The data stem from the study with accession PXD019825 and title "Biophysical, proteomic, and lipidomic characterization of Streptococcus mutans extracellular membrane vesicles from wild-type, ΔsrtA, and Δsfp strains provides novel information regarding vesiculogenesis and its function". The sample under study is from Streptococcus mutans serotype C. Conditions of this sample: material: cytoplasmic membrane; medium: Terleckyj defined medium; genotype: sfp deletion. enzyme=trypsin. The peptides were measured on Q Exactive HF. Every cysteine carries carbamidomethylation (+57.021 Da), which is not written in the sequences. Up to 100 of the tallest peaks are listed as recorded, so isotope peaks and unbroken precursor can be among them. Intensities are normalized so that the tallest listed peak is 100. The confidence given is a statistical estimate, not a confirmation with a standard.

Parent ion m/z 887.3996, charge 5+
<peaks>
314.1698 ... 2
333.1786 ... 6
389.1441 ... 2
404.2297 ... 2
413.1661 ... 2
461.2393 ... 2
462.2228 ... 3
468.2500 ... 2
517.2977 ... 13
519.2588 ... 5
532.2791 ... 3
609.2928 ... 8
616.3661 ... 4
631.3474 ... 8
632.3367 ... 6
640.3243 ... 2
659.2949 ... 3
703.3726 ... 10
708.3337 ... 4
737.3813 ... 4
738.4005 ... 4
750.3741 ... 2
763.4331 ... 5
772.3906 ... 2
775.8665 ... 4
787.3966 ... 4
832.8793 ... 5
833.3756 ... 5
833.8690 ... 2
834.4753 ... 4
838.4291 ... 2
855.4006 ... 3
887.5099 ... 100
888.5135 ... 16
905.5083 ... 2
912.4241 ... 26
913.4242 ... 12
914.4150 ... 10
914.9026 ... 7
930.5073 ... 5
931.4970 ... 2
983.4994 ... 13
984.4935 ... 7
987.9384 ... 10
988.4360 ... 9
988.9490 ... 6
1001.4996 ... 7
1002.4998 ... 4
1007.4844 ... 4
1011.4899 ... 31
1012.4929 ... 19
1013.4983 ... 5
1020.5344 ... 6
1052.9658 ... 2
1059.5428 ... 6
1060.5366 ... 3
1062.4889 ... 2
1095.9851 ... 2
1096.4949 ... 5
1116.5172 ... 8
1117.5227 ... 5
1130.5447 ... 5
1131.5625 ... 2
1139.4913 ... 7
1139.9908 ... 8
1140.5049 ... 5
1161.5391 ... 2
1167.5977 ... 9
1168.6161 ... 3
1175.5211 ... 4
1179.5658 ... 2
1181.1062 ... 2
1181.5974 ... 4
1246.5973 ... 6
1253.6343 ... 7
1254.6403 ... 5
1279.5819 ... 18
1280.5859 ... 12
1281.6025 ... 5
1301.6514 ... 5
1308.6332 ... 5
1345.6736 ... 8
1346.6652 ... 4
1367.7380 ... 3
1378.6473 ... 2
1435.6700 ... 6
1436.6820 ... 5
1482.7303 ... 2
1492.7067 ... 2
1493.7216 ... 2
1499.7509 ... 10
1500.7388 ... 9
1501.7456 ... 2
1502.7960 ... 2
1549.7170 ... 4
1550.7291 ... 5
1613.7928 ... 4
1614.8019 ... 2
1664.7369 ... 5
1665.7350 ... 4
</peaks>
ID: AIETAGYKPGEEVFLGFDCASSEFYDNGVYDYTKFEGEK 99%
Chemical formula: C201H282N44O68S
Monoisotopic mass: 4431.9682 Da
Precursor error: -1.5 ppm
Share of listed intensity explained: 31%
Residues whose order the peaks leave open: A1-E3, T4-P9, G10-E12, L15-A20, S22-E23, G37-K39
Matched peaks: 314.17 b3 | 333.18 y3 | 413.17 int. PGEE | 462.22 y4 | 468.25 b5-H2O | 609.29 y5 | 737.38 y6 | 832.88 y14(2+) | 833.38 y14(2+) M+1 | 838.43 y7 | 914.42 y15(2+) | 931.50 b9 | 983.50 y8-H2O | 987.94 y16(2+) | 988.44 y16(2+) M+1 | 1001.50 y8 | 1002.50 y8 M+1 | 1095.99 y18(2+) | 1096.49 y18(2+) M+1 | 1116.52 y9 | 1117.52 y9 M+1 | 1139.49 y19(2+) | 1139.99 y19(2+) M+1 | 1246.60 b12 | 1279.58 y10 | 1280.59 y10 M+1 | 1345.67 b13 | 1378.65 y11 | 1435.67 y12 | 1436.68 y12 M+1 | 1492.71 b14 | 1493.72 b14 M+1 | 1549.72 y13 | 1550.73 y13 M+1 | 1664.74 y14 | 1665.74 y14 M+1